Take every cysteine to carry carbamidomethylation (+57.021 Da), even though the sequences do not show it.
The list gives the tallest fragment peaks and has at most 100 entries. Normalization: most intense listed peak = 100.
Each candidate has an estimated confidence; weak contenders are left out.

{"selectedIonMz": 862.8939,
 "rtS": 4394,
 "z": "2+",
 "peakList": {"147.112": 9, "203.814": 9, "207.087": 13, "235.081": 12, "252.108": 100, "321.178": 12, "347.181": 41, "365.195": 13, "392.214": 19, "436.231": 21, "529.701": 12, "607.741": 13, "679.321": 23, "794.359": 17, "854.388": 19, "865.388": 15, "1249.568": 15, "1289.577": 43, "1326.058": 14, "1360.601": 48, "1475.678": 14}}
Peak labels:
m/z 147.112: y1+
m/z 321.178: y3+
m/z 392.214: y4+
m/z 679.321: y7+
m/z 794.359: y8+
m/z 865.388: y9+
m/z 1289.577: y13+
m/z 1360.601: y14+
m/z 252.108: b2+
m/z 365.195: b3+
m/z 436.231: b4+
m/z 235.081: b2-NH3+
m/z 347.181: b3-H2O+
m/z 854.388: p-NH3++
Candidates, best first:
* HNIAGGYFADATDASSK 99%
Modifications: none | Formula: C74H109N21O27 | Calculated mass: 1723.7802 Da | Mass error: -4.0 ppm | Backbone bonds with an ion: 9 of 16 | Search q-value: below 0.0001 | From protein: Fibrinogen C-terminal domain-containing protein (Bd2581, Q6MK33) | Protein positions: 128-144 | Protein's organism: Bdellovibrio bacteriovorus | Observed mass: 1723.773 Da | Residues whose order the peaks leave open: H1-N2, G5-F8, A11-D13

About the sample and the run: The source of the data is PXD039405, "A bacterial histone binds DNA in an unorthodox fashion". Sample details: organism: Bdellovibrio bacteriovorus; material: cells; extract: whole cell extract; method: Q Exactive, HCD, 120 min gradient. Digest: trypsin. Precursors were fragmented using HCD.